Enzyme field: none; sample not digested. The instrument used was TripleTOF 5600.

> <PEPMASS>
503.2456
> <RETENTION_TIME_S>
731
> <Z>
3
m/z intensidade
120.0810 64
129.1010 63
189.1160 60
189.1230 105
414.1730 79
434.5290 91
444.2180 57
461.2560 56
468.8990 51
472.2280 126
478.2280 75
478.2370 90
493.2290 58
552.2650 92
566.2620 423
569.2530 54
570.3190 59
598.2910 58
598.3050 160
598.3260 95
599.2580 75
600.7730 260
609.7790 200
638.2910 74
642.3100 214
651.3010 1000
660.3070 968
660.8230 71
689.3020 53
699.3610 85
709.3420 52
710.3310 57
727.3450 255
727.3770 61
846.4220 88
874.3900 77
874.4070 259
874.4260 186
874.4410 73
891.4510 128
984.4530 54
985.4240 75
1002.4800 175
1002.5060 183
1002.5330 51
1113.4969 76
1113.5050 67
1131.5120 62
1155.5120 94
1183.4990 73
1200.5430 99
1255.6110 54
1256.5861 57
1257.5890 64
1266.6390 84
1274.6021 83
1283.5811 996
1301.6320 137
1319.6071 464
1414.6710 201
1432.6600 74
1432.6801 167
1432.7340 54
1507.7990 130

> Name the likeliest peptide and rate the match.
KGQFHEFQESTIG
Match probability: 0.99
Competing matches: -

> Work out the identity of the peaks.
  651.3010 b11-H2O 2+
  660.3070 b11 2+
  1319.6071 b11
  566.2620 b9 2+
  600.7730 b10-H2O 2+
  727.3450 b6
  1414.6710 b12-H2O
  609.7790 b10 2+
  874.4260 b7
  1002.4800 b8
  1432.6801 b12
  598.3050 b5
  189.1230 y2
  1200.5430 b10-H2O
  846.4220 a7
  414.1730 internal FHE
  1113.5050 b9-H2O
  120.0810 imm F
  1131.5120 b9
  493.2290 b8-NH3 2+
  444.2180 b4-NH3
  710.3310 b6-NH3
  461.2560 b4
  984.4530 b8-H2O
  709.3420 b6-H2O

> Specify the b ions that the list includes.
b4, b5, b6, b7, b8, b9, b10, b11 and b12.